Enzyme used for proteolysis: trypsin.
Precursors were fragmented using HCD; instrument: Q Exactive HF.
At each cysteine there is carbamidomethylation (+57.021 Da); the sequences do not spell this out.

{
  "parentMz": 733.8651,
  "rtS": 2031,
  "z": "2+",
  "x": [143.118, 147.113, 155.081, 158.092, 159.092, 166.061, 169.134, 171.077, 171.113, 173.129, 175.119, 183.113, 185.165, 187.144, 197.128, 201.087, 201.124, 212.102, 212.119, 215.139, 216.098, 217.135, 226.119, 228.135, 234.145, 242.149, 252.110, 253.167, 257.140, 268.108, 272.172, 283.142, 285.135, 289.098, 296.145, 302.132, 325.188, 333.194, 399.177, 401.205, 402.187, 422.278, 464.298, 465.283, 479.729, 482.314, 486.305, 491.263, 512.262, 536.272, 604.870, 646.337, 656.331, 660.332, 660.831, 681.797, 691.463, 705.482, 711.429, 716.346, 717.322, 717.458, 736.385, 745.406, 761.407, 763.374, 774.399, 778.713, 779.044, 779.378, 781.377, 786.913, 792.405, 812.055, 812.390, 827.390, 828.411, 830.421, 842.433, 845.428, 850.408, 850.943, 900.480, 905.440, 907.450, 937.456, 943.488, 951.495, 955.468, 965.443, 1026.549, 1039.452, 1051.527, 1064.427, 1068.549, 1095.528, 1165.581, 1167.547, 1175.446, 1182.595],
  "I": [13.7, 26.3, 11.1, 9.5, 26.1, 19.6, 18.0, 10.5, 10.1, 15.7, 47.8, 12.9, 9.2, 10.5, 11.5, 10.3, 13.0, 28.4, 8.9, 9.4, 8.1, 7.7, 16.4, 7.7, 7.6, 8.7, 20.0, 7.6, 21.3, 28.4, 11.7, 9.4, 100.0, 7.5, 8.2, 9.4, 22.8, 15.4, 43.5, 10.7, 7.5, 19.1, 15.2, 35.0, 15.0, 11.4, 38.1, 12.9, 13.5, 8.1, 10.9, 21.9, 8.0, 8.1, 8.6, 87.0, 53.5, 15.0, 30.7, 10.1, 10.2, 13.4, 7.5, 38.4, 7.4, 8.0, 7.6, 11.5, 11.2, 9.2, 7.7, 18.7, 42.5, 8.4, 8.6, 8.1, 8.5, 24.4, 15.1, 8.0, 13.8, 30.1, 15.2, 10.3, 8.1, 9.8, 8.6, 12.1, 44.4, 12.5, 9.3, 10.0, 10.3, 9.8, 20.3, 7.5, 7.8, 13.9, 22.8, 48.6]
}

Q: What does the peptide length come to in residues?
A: It contains 12 residues.

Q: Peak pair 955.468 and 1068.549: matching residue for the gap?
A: Spacing 113.081 -> leucine or isoleucine (L/I), residue mass 113.084.

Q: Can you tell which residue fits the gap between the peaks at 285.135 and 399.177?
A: A gap of 114.042 fits asparagine (N), residue mass 114.043.

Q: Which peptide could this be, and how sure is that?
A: FHNIYGPFGTWK, probability 99%

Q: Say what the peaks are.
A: {"y1": 147.113, "y2": 333.194, "y4": 491.263, "y7": 792.405, "y8": 955.468, "y9": 1068.549, "y10": 1182.595, "y11^2+": 660.332, "b2": 285.135, "b3": 399.177, "b4": 512.262, "y7-H2O": 774.399, "y8-H2O": 937.456, "y9-NH3": 1051.527, "b8-H2O^2+": 479.729, "a2": 257.140, "immonium W": 159.092, "y11^2+ iso1": 660.831}